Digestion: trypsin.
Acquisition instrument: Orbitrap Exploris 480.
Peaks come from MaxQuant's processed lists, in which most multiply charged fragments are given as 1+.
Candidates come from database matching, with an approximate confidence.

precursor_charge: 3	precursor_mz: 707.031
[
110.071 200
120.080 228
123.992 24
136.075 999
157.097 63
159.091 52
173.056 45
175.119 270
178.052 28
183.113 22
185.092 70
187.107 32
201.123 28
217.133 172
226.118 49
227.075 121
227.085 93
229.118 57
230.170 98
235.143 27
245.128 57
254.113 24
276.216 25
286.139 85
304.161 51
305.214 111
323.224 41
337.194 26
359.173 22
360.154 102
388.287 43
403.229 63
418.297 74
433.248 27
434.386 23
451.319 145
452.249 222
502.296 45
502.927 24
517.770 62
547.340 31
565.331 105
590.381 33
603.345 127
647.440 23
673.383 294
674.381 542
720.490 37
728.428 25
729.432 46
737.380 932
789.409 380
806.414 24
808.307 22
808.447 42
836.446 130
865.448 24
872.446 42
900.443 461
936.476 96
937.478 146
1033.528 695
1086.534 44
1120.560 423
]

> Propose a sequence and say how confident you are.
(+304.21)-M(+15.99)LGN(+0.98)YVSPFDATVVER [98%]

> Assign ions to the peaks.
mz,ion
136.08,immonium Y
737.38,b(4)+
1033.53,y(9)+
674.38,y(6)+
900.44,b(5)+
1120.56,y(10)+
789.41,y(7)+
673.38,b(4)-CH4SO+
175.12,y(1)+
120.08,immonium F
452.25,b(1)+
217.13,internal-PF-CO
836.45,b(5)-CH4SO+
603.35,y(5)+
305.21,tag ion
565.33,b(2)+
360.15,internal-PFD
936.48,y(8)+
286.14,internal-LGN(+0.98)
185.09,internal-SP
403.23,y(3)+
157.10,internal-SP-CO
229.12,internal-VE
245.13,internal-PF
304.16,y(2)+
173.06,internal-GN(+0.98)
502.30,y(4)+
1086.53,b(7)+
872.45,a(5)+
187.11,internal-VS
201.12,internal-TV
183.11,internal-TV-H2O

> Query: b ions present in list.
b1, b2, b4, b5 and b7.